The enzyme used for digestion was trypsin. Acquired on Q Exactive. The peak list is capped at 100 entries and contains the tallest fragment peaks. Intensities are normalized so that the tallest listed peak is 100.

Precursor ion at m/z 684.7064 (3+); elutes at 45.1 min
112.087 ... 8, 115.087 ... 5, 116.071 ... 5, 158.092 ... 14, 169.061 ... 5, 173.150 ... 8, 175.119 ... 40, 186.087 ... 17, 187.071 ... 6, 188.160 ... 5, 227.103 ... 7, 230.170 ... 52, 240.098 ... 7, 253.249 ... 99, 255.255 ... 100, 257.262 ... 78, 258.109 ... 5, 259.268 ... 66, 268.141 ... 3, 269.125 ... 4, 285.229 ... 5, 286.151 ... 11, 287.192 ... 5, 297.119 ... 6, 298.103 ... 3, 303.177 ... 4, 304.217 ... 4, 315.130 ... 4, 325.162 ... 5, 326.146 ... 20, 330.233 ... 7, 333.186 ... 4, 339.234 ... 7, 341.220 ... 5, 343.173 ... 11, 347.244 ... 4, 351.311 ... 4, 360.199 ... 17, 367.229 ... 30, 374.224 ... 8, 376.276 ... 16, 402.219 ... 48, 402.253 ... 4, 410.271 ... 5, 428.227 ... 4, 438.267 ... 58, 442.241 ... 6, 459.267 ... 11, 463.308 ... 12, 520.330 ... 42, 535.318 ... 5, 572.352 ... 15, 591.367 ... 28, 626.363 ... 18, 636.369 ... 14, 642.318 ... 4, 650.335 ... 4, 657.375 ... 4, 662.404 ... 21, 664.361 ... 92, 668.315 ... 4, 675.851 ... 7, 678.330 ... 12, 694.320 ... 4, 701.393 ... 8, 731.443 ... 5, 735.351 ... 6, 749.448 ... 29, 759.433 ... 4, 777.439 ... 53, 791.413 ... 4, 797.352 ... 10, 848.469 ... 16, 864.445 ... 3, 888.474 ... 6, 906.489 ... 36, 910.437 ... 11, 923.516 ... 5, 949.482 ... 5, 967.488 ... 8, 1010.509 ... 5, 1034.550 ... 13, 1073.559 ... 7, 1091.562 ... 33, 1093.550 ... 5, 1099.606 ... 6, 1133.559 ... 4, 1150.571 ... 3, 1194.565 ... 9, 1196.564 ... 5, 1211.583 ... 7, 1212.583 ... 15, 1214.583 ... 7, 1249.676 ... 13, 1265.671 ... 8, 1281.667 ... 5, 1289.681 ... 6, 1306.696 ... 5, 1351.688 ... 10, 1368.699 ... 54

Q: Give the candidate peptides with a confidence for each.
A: (tmt)-HAPEIEQGLADAAGSK(tmt) [90%]

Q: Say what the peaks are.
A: intact tag 230.170 | int. ADA 258.109 | int. EQG-H2O 297.119 | int. EQG 315.130 | a1 339.234 | b1 367.229 | y1 376.276 | a2 410.271 | b2 438.267 | y2 463.308 | y3 520.330 | b3 535.318 | y4 591.367 | a4 636.369 | y5 662.404 | b4 664.361 | a5 749.448 | b5-H2O 759.433 | b5 777.439 | y7 848.469 | b6-H2O 888.474 | b6 906.489 | b7 1034.550 | b8-H2O 1073.559 | b8 1091.562

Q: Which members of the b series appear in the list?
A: b1, b2, b3, b4, b5, b6, b7 and b8.

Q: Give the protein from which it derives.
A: Probable N-acetyl-gamma-glutamyl-phosphate reductase, chloroplastic (KIW84_063014, A0A9D5A921, Pisum sativum), residues 278 to 293.